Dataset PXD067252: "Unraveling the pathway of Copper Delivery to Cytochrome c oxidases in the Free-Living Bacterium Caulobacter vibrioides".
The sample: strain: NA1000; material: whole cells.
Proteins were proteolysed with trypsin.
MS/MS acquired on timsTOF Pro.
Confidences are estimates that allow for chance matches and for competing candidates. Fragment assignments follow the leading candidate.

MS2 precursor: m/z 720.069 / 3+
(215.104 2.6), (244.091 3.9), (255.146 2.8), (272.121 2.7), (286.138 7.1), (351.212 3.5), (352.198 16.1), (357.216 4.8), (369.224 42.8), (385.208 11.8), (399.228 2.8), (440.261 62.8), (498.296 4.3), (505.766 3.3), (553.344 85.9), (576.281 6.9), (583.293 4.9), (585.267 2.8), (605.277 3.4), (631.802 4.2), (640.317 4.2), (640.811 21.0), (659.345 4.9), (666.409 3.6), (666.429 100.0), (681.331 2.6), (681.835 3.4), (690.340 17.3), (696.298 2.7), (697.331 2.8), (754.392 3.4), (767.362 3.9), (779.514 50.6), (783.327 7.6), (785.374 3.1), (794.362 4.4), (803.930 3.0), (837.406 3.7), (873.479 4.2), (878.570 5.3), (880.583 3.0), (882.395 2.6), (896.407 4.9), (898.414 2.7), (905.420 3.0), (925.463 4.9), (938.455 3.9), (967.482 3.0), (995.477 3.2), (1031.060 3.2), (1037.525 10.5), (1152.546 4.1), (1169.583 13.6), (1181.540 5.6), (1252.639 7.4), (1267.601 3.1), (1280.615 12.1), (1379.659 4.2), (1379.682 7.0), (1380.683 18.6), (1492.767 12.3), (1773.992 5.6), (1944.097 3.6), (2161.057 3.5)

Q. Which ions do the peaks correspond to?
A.
369.22: y3
440.26: y4
553.34: y5
666.43: y6
779.51: y7
878.57: y8
1773.99: y16
1944.10: y18
215.10: b2
286.14: b3
385.21: b4
498.30: b5
837.41: b8
1037.53: b10
1152.55: b11
1280.62: b12
640.81: b12 2+
1379.68: b13
690.34: b13 2+
1492.77: b14
255.15: y2-NH3
351.21: y3-H2O
352.20: y3-NH3
631.80: b12-H2O 2+
681.33: b13-H2O 2+
681.84: b13-NH3 2+
357.22: a4
244.09: DQ internal

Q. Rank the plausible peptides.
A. VDAVISHN(deam)SIDQVILIAPPR
Conf.: good, 95%

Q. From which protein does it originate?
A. Host cell attachment protein (CCNA_02604, A0A0H3CAZ2), residues 73 to 92.

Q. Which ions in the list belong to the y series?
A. y3, y4, y5, y6, y7, y8, y16 and y18.

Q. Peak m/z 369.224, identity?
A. The m/z 369.224 peak is y3, meaning the last 3 residues (PPR), charge 1+.